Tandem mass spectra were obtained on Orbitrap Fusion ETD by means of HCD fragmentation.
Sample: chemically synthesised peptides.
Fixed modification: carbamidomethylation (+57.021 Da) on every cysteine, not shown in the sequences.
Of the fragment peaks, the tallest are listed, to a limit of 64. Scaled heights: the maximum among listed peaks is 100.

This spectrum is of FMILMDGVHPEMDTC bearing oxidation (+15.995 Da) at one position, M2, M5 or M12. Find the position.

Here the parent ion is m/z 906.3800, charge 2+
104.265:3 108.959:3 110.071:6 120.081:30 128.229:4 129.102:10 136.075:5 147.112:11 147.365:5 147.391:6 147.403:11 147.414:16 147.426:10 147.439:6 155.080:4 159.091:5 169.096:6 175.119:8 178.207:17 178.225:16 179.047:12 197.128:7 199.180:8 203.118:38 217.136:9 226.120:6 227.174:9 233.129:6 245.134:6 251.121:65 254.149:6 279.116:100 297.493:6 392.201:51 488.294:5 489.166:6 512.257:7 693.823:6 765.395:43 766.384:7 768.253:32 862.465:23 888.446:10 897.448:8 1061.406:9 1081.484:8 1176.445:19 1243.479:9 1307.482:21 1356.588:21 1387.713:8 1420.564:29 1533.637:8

The answer is M12, corresponding to FMILMDGVHPEM(ox)DTC. Putting the modification on M12 matches y6 at 768.253, y9 at 1061.406 and y10 at 1176.445; putting it on M5 does not. Evidence: b2 at 279.116, b3 at 392.201 and y6 at 768.253. Fits M12. Does not fit M2.

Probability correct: 99%
Interpreted peaks:
110.071  immonium H
120.081  immonium F
179.047  y1
199.180  internal IL-CO
217.136  internal MI-CO
227.174  internal IL
245.134  internal MI
251.121  a2
279.116  b2
392.201  b3
489.166  internal PEM(ox)D
768.253  y6
1061.406  y9
1176.445  y10
1243.479  y11-CH4SO
1307.482  y11
1420.564  y12
1533.637  y13